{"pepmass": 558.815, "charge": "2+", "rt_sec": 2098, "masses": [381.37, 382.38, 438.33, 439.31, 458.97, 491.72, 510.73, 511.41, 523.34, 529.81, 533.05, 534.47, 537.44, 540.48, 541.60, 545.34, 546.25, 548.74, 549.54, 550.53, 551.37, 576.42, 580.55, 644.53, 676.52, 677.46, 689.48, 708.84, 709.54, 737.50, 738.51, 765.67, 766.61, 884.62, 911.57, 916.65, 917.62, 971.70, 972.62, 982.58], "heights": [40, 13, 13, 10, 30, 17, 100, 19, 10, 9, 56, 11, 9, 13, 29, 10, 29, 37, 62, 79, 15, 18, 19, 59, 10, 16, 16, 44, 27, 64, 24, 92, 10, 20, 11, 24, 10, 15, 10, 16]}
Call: unassigned
Precursor neutral mass: 1115.615 Da

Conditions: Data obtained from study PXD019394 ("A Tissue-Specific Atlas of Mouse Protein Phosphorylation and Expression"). The material is from Mus musculus. Conditions of this sample: run type: fraction series; material: brain; extract: whole proteome, in-gel tryptic digest; fraction: 11. The proteins had been digested by trypsin. The instrument in this experiment was LTQ Orbitrap; ions were fragmented by CID. Low-resolution MS/MS; allow 0.5 m/z on fragment masses.